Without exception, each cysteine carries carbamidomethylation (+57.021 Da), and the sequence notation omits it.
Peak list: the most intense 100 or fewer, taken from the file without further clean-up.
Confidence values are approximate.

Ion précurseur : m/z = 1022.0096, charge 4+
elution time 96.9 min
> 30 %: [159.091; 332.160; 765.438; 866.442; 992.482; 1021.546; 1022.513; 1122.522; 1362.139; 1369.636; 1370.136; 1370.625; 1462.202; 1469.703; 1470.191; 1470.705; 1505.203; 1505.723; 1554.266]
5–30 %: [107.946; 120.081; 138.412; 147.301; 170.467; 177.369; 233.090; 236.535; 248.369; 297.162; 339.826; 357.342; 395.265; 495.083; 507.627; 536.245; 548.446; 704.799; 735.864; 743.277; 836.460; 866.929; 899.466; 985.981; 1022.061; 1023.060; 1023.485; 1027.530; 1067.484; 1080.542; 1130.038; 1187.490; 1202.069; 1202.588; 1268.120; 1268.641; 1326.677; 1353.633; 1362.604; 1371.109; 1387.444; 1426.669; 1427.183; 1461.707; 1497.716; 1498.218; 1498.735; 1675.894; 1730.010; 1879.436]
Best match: YSVWIGGSILASLSTFQ[+0.9840]QMWISKQEYDEAGPSIVHR
How sure: speculative, 20%
Could also be: YSVWIGGSILASLSTFQQ[+0.9840]MWISKQEYDEAGPSIVHR (speculative, 20%); YSVWIGGSILASLSTFQQMWISKQ[+0.9840]EYDEAGPSIVHR (speculative, 20%); something unlisted (tentative, 40%)
Assignments, assuming the first: 120.081 is immonium F, 159.091 is immonium W, 233.090 is b(2)-H2O, 332.160 is b(3)-H2O, 536.245 is b(4), 765.438 is y(7), 836.460 is y(8), 1080.542 is y(10), 1202.069 is y(20)^2, 1369.636 is y(23)^2, 1370.136 is y(23)^2+i, 1469.703 is y(25)^2, 1505.203 is y(26)^2

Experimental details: This sample is of Homo sapiens origin. Protein cleavage by trypsin. The data were collected using HCD fragmentation.